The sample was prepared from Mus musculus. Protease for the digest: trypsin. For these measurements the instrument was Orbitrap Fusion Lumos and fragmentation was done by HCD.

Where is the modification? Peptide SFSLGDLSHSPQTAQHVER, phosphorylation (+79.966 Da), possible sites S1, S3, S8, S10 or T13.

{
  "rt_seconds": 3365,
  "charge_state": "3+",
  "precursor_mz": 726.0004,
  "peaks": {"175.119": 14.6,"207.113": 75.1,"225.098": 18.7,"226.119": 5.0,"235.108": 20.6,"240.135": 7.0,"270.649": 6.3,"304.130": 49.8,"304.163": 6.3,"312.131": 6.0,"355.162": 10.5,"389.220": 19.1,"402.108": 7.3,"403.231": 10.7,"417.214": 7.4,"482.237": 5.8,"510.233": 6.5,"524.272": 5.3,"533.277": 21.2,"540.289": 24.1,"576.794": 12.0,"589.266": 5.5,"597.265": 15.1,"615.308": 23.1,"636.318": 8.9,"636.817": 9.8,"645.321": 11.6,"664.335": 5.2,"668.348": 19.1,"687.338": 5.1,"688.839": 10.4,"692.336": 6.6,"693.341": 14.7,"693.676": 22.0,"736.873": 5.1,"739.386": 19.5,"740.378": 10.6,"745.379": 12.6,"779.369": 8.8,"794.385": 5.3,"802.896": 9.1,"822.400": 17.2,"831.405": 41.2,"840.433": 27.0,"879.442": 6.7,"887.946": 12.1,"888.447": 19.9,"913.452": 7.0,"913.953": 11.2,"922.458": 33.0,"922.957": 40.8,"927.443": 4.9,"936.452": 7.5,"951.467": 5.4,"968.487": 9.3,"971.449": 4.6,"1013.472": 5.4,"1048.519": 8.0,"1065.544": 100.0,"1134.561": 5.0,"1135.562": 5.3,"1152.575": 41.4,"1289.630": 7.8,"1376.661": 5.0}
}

Answer: S3 (SFS[Phospho]LGDLSHSPQTAQHVER). Ion evidence (b2 at 235.108 and y17++ at 971.449) fits S3, not S1. Fits S3, not S8: y12++ at 688.839, y13++ at 745.379 and y15++ at 831.405. ion(s): y13++ at 745.379, y15++ at 831.405 and y10 at 1152.575 | fits: S3 | does not fit: S10.

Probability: 99%
Annotation:
175.119  y1 +R
304.163  y2 +E
403.231  y3 +V
540.289  y4 +H
270.649  y4++
668.348  y5 +Q
739.386  y6 +A
840.433  y7 +T
968.487  y8 +Q
1065.544  y9 +P
533.277  y9++
1152.575  y10 +S
576.794  y10++
1289.630  y11 +H
645.321  y11++
1376.661  y12 +S
688.839  y12++
745.379  y13++ +L
802.896  y14++ +D
831.405  y15++ +G
887.946  y16++ +L
971.449  y17++ +S[Phospho]
235.108  b2 +SF
402.108  b3 +S[Phospho]
951.467  y8-NH3
1048.519  y9-NH3
524.272  y9-H2O++
1134.561  y10-H2O
636.318  y11-H2O++
736.873  y13-NH3++
794.385  y14-NH3++
822.400  y15-H2O++
922.458  y17-H3PO4++
304.130  b3-H3PO4
417.214  b4-H3PO4
589.266  b6-H3PO4
1013.472  b10-H3PO4
207.113  a2
693.341  p-H3PO4+++
225.098  int(SH)
226.119  int(PQ)
312.131  int(SHS)
636.817  y11-H2O++ 13C
693.676  p-H3PO4+++ 13C
888.447  y16++ 13C
922.957  y17-H3PO4++ 13C
1135.562  y10-H2O 13C